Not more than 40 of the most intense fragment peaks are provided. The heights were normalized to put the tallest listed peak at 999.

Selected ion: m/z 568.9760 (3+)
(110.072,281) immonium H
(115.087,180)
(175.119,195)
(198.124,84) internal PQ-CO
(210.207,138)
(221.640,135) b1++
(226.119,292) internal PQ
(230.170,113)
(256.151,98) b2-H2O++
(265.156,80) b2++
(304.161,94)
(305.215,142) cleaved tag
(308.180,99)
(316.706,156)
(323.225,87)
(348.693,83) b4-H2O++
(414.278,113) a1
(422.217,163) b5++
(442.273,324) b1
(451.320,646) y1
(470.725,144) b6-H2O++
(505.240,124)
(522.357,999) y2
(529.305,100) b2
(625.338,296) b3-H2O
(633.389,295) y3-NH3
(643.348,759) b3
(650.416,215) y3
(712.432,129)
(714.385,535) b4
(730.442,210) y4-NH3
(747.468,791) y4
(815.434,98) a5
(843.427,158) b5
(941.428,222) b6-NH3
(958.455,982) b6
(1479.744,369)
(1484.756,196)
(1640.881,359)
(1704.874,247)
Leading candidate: [+304.2071]-HSNAEDPQAK[+304.2071] - 0.99
Mods: a TMTpro tag on the N-terminus and a TMTpro tag on K10 | Calculated mass: 1703.9088 Da | Matched intensity: 77% | Cleavages seen: 9 of 9 | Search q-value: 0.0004 | Protein: Small acidic protein (CUNH11orf58, A0A9F2RA53) | Position in protein: 151-160 | Protein's organism: Python bivittatus | Precursor neutral mass: 1703.906 Da | Residues the ladder does not order: none

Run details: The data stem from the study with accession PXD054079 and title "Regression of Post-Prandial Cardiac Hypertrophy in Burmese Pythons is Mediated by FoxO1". The sample is from Python bivittatus. The sample: material: heart ventricle tissue; mixed: pooled feeding timepoints (TMT multiplex). The peptides come from proteins digested with trypsin. What were the spectra measured on? Q Exactive HF-X. These are deconvoluted peaks, so an ion of higher charge, the precursor included, can appear at its 1+ m/z.